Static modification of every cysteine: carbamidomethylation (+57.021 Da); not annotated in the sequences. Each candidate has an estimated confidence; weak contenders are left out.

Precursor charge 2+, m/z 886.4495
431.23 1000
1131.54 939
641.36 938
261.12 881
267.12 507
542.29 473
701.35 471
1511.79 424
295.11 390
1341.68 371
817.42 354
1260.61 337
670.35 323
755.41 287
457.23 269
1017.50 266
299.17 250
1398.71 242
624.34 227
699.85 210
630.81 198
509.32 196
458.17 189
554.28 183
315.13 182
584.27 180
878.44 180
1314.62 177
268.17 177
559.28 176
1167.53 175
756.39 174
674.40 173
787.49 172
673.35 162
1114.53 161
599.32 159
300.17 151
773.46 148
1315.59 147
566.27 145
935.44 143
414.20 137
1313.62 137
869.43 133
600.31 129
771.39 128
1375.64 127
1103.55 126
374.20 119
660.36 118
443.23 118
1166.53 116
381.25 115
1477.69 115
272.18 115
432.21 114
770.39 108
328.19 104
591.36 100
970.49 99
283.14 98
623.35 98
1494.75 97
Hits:
1. GAADKVGAFAENPLGLQN, probability 99%
Precursor mass error: -3.2 ppm; Cleavages seen: 11 of 17; Cleavage: one end was not made by the enzyme; Order not fixed by the main ion series: G1-D4, A10-E11, P13-L14, Q17-N18
Ion assignments:
431.23 1000 "y4"
1131.54 939 "b12"
641.36 938 "y6"
261.12 881 "y2"
267.12 507 "unassigned"
542.29 473 "b6"
701.35 471 "unassigned"
1511.79 424 "b16"
295.11 390 "unassigned"
1341.68 371 "b14"
817.42 354 "b9"
1260.61 337 "unassigned"
670.35 323 "b8"
755.41 287 "y7"
457.23 269 "unassigned"
1017.50 266 "b11"
299.17 250 "int(GLQ)"
1398.71 242 "b15"
624.34 227 "y6-17"
699.85 210 "b15^2+"
630.81 198 "unassigned"
509.32 196 "unassigned"
458.17 189 "unassigned"
554.28 183 "unassigned"
315.13 182 "b4"
584.27 180 "unassigned"
878.44 180 "unassigned"
1314.62 177 "unassigned"
268.17 177 "int(PLG)"
559.28 176 "unassigned"
1167.53 175 "unassigned"
756.39 174 "b16^2+"
674.40 173 "unassigned"
787.49 172 "unassigned"
673.35 162 "unassigned"
1114.53 161 "b12-17"
599.32 159 "b7"
300.17 151 "unassigned"
773.46 148 "unassigned"
1315.59 147 "unassigned"
566.27 145 "b12^2+"
935.44 143 "unassigned"
414.20 137 "y4-17"
1313.62 137 "unassigned"
869.43 133 "unassigned"
600.31 129 "unassigned"
771.39 128 "unassigned"
1375.64 127 "unassigned"
1103.55 126 "a12"
374.20 119 "y3"
660.36 118 "unassigned"
443.23 118 "b5"
1166.53 116 "unassigned"
381.25 115 "int(PLGL)"
1477.69 115 "unassigned"
272.18 115 "unassigned"
432.21 114 "unassigned"
770.39 108 "unassigned"
328.19 104 "unassigned"
591.36 100 "unassigned"
970.49 99 "unassigned"
283.14 98 "unassigned"
623.35 98 "unassigned"
1494.75 97 "b16-17"

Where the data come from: Organism: Myxococcus xanthus. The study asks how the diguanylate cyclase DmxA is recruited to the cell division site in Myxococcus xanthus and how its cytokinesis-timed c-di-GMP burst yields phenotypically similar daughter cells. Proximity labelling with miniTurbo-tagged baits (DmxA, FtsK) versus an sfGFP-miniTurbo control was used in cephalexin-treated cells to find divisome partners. Sample details: material: cells; treatment: biotin 100 µM and cephalexin 35 µg/ml; time: 4 h; medium: 1% CTT liquid medium; extract: streptavidin enrichment of biotinylated proteins, on-bead tryptic digest. Enzyme: trypsin. Mass spectrometer: Orbitrap Exploris 480. Fragmentation method: HCD.